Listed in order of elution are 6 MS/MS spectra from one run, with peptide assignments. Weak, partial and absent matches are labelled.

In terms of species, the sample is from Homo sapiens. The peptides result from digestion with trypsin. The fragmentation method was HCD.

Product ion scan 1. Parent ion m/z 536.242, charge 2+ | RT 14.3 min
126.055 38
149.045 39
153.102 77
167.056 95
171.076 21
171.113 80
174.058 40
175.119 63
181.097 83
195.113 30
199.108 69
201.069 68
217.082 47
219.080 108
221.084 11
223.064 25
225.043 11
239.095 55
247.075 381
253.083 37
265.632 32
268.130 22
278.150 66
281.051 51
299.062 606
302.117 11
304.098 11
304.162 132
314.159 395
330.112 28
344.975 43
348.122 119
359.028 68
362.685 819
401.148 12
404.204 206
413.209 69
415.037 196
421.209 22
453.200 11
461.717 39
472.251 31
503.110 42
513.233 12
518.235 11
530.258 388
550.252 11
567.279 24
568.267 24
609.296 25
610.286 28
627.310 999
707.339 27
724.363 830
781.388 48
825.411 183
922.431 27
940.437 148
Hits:
1. MDTPPPEER - almost certain, 99%
Matched intensity: 75% | Order not shown by the fragments: P6-E7
Peak assignments:
ion	m/z
internal TP-CO	171.11
y1	175.12
internal TP-H2O	181.10
internal PP	195.11
internal TP	199.11
internal DT	217.08
a2	219.08
b2	247.08
y4^2+	265.63
y2	304.16
y5^2+	314.16
b3-H2O	330.11
b3	348.12
y6^2+	362.69
y7-H2O^2+	404.20
y7^2+	413.21
internal PPPE	421.21
internal PPEE	453.20
y8-H2O^2+	461.72
y4-NH3	513.23
y4	530.26
internal PPPEE	550.25
y5-H2O	609.30
y5-NH3	610.29
y5	627.31
y6-NH3	707.34
y6	724.36
y7	825.41
y8-H2O	922.43
y8	940.44

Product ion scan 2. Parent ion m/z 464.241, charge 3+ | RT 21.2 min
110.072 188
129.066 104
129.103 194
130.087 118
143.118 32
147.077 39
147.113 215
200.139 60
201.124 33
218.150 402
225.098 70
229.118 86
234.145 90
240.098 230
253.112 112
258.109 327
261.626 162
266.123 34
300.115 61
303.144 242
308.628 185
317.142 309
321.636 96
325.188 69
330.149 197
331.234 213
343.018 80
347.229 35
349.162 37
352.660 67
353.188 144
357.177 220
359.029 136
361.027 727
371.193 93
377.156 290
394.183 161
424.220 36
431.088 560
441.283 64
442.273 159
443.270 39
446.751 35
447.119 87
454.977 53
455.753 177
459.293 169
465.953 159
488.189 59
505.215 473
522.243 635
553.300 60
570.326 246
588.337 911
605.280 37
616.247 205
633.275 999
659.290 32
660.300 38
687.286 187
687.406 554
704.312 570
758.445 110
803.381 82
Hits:
1. [Gln->pyro-Glu]-QQHQQAVEQIAK - almost certain, 99%
Matched intensity: 70% | Order not shown by the fragments: Q1-Q2
Peak assignments:
ion	m/z
immonium H	110.07
y1-H2O	129.10
y1-NH3	130.09
y1	147.11
y2-H2O	200.14
y2-NH3	201.12
y2	218.15
internal VE	229.12
b2	240.10
b4^2+	253.11
internal EQ	258.11
internal QH	266.12
b5-NH3^2+	308.63
b5^2+	317.14
y3	331.23
a3	349.16
b6^2+	352.66
internal VEQ	357.18
internal EQI	371.19
b3	377.16
internal QHQ	394.18
y4-H2O	441.28
y4	459.29
b4-NH3	488.19
b4	505.22
internal QHQQ	522.24
y5-H2O	570.33
y5	588.34
a5	605.28
b5-NH3	616.25
b5	633.28
b6-NH3	687.29
y6	687.41
b6	704.31
y7	758.45
b7	803.38

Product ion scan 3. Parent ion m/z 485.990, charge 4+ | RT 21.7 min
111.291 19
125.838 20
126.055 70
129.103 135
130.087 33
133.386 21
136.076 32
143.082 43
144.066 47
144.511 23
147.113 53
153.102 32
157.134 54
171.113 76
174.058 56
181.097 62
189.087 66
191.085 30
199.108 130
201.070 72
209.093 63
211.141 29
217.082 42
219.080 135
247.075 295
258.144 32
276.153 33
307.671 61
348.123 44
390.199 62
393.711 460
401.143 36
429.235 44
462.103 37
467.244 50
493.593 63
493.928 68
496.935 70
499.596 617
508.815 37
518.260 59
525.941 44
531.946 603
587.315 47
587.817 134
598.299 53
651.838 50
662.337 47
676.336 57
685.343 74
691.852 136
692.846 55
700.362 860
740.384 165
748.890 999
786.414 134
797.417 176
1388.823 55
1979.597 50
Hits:
1. MDTPPPEERLEKQNEK - almost certain, 99%
Matched intensity: 69% | Order not shown by the fragments: M1-D2, E8-K12
Peak assignments:
ion	m/z
y1-H2O	129.10
y1-NH3	130.09
y1	147.11
internal TP-CO	171.11
internal TP-H2O	181.10
internal DT-CO	189.09
internal TP	199.11
internal DT	217.08
a2	219.08
b2	247.08
y2-H2O	258.14
y2	276.15
b3	348.12
y3	390.20
y11^3+	467.24
y12^3+	499.60
y4	518.26
y13^3+	531.95
y9^2+	587.32
y10^2+	651.84
y11-NH3^2+	691.85
y11^2+	700.36
y12-NH3^2+	740.38
y12^2+	748.89
y13^2+	797.42

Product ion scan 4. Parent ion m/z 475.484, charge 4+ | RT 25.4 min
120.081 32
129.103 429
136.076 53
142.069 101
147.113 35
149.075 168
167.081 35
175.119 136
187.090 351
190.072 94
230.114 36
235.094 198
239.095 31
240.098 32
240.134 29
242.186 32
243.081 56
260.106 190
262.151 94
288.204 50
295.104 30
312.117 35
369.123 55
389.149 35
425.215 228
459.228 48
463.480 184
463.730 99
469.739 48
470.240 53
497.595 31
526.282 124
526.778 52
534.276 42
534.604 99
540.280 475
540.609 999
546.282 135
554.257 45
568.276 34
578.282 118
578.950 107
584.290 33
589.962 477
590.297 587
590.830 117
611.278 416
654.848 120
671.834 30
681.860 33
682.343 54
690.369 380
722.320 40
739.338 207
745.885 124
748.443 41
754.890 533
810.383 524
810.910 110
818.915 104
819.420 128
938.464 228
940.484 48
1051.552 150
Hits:
1. MMQEAEKLKAQGEYSR - almost certain, 99%
Matched intensity: 50% | Order not shown by the fragments: E6-K7, K9-A10
Peak assignments:
ion	m/z
immonium Y	136.08
y1	175.12
a2	235.09
internal KL	242.19
internal MQ	260.11
y2	262.15
internal MQE	389.15
y3	425.22
y8^2+	469.74
y8^2+ M+1	470.24
y9^2+	526.28
y14^3+	546.28
y4	554.26
y15^3+	589.96
y15^3+ M+1	590.30
y5	611.28
y11^2+	654.85
y12-NH3^2+	681.86
y12^2+	690.37
y6	739.34
y13-H2O^2+	745.89
y13^2+	754.89
y14^2+	818.92
y14^2+ M+1	819.42
y8	938.46
y9	1051.55

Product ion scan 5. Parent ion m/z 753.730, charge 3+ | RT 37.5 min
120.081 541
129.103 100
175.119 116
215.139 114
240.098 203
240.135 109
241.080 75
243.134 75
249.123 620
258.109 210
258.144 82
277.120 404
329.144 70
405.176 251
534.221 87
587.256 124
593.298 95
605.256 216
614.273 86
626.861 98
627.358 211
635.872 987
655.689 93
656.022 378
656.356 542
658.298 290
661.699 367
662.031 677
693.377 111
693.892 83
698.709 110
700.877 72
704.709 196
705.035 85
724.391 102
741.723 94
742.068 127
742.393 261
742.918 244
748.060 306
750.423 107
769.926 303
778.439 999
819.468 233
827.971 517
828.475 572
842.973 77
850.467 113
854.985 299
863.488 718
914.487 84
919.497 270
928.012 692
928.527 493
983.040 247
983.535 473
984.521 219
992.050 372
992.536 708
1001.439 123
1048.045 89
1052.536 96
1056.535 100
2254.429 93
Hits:
1. FEQEAVAVDSNLRVRELQR - almost certain, 99%
Matched intensity: 69% | Order not shown by the fragments: S10-Q18
Peak assignments:
ion	m/z
immonium F	120.08
y1	175.12
internal EL-CO	215.14
internal EQ-H2O	240.10
internal EL	243.13
a2	249.12
internal EQ	258.11
b2	277.12
internal QEA	329.14
b3	405.18
b4	534.22
b5	605.26
y10-H2O^2+	626.86
y10-NH3^2+	627.36
y10^2+	635.87
y17^3+	661.70
y17^3+ M+1	662.03
y11^2+	693.38
y18^3+	704.71
y12^2+	742.92
precursor-NH3^3+	748.06
y13-NH3^2+	769.93
y13^2+	778.44
y14^2+	827.97
y14^2+ M+1	828.48
y15-NH3^2+	854.99
y15^2+	863.49
y16-NH3^2+	919.50
y16^2+	928.01
y17-H2O^2+	983.04
y17-NH3^2+	983.54
y17^2+	992.05
y18-NH3^2+	1048.05

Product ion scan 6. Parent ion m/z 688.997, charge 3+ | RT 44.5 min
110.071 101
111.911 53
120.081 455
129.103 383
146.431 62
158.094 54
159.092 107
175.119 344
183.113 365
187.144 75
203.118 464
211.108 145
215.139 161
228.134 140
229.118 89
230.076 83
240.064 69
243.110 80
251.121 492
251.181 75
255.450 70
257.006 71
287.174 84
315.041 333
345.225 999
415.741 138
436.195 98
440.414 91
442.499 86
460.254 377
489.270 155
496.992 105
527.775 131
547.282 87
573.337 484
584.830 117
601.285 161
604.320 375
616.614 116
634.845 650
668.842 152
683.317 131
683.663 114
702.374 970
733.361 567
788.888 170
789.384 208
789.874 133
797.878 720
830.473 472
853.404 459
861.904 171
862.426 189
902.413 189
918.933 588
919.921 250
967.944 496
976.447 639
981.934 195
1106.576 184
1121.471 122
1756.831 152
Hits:
1. LNN[Deamidated]QEEETEFKELDGLR - about even, 50%
2. LN[Deamidated]NQEEETEFKELDGLR - less likely, 35%
3. LNNQ[Deamidated]EEETEFKELDGLR - less likely, 5%
Peak assignments (first sequence):
ion	m/z
immonium F	120.08
y1-NH3	158.09
y1	175.12
b2-NH3	211.11
b2	228.13
internal LD	229.12
internal NN[Deamidated]	230.08
y5^2+	287.17
y3	345.23
y7^2+	415.74
y4	460.25
y8^2+	489.27
y5	573.34
y10^2+	604.32
y11^2+	668.84
precursor-NH3^3+	683.32
y6	702.37
y12^2+	733.36
y13-H2O^2+	788.89
y13-NH3^2+	789.38
y13^2+	797.88
y7	830.47
y14-NH3^2+	853.40
y14^2+	861.90
y16-NH3^2+	967.94
y16^2+	976.45
y9	1106.58